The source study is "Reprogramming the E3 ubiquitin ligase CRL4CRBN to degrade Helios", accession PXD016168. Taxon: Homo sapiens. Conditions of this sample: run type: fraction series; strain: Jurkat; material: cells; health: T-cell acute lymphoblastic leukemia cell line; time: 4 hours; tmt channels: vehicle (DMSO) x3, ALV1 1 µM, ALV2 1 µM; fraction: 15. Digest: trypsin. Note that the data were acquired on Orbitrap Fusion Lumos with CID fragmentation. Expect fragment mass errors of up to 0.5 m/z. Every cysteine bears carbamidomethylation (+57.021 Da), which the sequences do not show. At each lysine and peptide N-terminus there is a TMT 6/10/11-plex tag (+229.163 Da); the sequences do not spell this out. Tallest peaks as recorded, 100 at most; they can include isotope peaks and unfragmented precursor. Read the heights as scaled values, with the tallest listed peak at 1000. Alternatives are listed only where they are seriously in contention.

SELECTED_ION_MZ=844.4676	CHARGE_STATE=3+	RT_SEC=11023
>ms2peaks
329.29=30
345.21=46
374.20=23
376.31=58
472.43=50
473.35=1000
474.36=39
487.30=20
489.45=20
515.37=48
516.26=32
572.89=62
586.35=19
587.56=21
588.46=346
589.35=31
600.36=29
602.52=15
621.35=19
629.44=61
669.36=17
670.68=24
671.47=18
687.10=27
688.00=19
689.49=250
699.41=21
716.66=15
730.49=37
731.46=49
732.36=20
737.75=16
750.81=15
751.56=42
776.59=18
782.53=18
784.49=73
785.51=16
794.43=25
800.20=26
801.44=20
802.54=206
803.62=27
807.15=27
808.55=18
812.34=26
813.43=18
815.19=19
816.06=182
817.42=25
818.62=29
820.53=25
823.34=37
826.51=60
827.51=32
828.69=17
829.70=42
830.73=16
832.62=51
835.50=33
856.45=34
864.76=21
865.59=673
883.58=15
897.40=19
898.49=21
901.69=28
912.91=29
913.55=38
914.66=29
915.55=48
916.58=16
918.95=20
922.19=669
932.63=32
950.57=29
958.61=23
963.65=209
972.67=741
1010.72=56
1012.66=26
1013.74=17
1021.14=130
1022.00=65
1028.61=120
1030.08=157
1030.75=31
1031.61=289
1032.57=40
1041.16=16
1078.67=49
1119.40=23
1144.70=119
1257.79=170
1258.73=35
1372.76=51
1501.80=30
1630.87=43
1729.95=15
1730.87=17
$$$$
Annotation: y1 +K at 376.31 | y2 +P at 473.35 | y3 +D at 588.46 | y4 +T at 689.49 | y4^2 at 345.21 | y5 +L at 802.54 | y6 +V at 901.69 | b1 +V at 329.29 | b3 +SV at 515.37 | b5 +SE at 731.46 | b6 +S at 818.62 | b7 +N at 932.63 | b8 +V at 1031.61 | b9 +L at 1144.70 | b9^2 at 572.89 | b10 +L at 1257.79 | b11 +D at 1372.76 | b11^2 at 687.10 | b12 +E at 1501.80 | b13 +E at 1630.87 | b13^2 at 816.06 | b14 +V at 1729.95 | b14^2 at 865.59 | b15^2 +L at 922.19 | b16^2 +T at 972.67 | b17^2 +D at 1030.08 | b18^2 +P at 1078.67 | y5-H2O at 784.49 | y7-H2O at 1012.66 | b7-NH3 at 915.55 | b14-H2O^2 at 856.45 | b16-H2O^2 at 963.65 | b17-H2O^2 at 1021.14 | a3 at 487.30 | y2+i at 474.36 | y3+i at 589.35 | b5+i at 732.36 | y5-H2O+i at 785.51 | y5+i at 803.62 | b7-NH3+i at 916.58 | y7-H2O+i at 1013.74 | b8+i at 1032.57 | b10+i at 1258.73 | b14+i at 1730.87
Top hit: VSVSESNVLLDEEVLTDPK (firm, 99%)
Formula: C105[13C]8H189N23[15N]2O39; Precursor mass error: +1.0 ppm; Explained intensity: 79%; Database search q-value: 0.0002; Species: Homo sapiens; Measured neutral mass: 2530.381 Da; Order not fixed by the main ion series: S2-V3, S4-E5